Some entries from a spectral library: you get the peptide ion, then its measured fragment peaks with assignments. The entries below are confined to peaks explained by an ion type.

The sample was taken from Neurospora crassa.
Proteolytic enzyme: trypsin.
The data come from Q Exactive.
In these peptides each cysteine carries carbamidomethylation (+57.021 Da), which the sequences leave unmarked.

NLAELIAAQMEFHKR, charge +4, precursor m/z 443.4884
101.0720 (49) Q immonium
102.0560 (53) E immonium
104.0530 (25) M immonium
110.0720 (62) H immonium
115.0870 (43) int AA-CO
120.0810 (53) F immonium
143.0820 (30) int AA
175.1190 (80) y(1)
183.0760 (24) int AE-H2O
200.1030 (41) int AQ
200.1400 (100) a(2)
201.0880 (36) int AE
215.1400 (69) int EL-CO
228.1340 (82) b(2)
243.1340 (31) int EL
299.1720 (72) b(3)
303.2140 (40) y(2)
314.1710 (40) int LAE
428.2150 (58) b(4)
440.2740 (43) y(3)
479.2390 (36) y(7)-H2O^2+
479.7350 (72) y(7)-NH3^2+
523.7640 (29) y(8)^2+
559.2820 (36) y(9)^2+
587.3430 (69) y(4)
716.3850 (72) y(5)
847.4240 (98) y(6)
Match probability: 99%